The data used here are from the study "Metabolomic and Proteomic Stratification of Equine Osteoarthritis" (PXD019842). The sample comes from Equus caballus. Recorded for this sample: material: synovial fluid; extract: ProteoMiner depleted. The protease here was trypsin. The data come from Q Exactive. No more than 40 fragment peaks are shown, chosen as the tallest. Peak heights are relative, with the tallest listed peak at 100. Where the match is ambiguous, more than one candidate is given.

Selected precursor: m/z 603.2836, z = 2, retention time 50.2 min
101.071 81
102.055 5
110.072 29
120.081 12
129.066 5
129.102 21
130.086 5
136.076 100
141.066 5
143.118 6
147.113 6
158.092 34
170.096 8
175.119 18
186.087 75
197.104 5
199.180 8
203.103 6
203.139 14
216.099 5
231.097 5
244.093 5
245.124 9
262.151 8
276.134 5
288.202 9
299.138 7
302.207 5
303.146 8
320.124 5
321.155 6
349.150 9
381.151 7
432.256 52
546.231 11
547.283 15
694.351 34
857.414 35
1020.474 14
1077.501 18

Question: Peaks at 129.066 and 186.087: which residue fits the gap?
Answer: The peaks are 57.021 apart, matching glycine (G) with residue mass 57.021.

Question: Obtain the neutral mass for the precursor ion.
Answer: From (m/z − 1.00728) × 2 we get 1204.553 Da.

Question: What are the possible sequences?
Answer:
  [Carbamidomethyl]-AGYYFDGISR 90%

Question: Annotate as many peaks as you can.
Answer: y(1) 175.119; y(2) 262.151; y(4) 432.256; y(5) 547.283; y(6) 694.351; y(7) 857.414; y(8) 1020.474; y(9) 1077.501; b(1) 129.066; b(2) 186.087; b(3) 349.150; y(2)-NH3 245.124; a(1) 101.071; a(2) 158.092; a(3) 321.155; int(FDG) 320.124; imm. F 120.081; imm. Y 136.076

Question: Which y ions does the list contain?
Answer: y1, y2, y4, y5, y6, y7, y8 and y9.